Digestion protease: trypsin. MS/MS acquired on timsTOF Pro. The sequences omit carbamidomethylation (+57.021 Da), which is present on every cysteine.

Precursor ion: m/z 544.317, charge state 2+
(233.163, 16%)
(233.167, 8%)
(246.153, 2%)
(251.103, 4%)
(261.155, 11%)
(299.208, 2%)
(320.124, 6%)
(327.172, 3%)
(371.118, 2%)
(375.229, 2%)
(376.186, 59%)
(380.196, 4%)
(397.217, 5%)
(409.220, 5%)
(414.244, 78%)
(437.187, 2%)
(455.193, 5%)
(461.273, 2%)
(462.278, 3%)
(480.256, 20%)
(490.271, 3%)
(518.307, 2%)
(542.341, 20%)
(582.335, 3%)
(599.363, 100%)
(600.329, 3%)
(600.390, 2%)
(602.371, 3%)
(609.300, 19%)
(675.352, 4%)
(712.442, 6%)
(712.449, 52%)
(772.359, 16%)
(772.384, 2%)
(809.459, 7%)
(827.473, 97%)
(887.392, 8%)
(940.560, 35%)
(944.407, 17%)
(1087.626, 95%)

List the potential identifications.
- FIDIGKPAAR | 99%

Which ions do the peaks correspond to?
- 233.163: a2
- 246.153: y2
- 261.155: b2
- 299.208: internal IGK
- 376.186: b3
- 397.217: y4-NH3
- 414.244: y4
- 462.278: y9-NH3 2+
- 542.341: y5
- 582.335: y6-NH3
- 599.363: y6
- 712.449: y7
- 809.459: y8-H2O
- 827.473: y8
- 940.560: y9
- 1087.626: p